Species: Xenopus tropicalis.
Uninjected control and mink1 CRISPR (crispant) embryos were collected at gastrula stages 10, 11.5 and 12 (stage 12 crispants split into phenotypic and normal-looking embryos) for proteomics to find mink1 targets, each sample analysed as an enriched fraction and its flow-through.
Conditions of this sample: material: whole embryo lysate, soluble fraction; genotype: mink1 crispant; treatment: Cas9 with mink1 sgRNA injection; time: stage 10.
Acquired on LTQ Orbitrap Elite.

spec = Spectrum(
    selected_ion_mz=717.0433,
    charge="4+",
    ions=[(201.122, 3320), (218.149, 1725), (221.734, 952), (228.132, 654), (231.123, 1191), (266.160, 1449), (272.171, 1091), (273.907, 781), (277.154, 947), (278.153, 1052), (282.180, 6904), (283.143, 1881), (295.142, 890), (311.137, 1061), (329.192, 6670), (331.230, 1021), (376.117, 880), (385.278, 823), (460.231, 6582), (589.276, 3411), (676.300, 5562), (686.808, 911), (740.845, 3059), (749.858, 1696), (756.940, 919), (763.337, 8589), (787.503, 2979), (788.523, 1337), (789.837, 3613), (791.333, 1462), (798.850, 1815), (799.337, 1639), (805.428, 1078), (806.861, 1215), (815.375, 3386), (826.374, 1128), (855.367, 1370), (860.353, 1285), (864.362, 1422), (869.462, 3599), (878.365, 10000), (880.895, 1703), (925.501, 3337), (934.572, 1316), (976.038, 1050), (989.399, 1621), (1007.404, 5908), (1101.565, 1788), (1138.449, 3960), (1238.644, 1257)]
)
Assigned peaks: none
First choice: none found
Precursor neutral mass: 2864.144 Da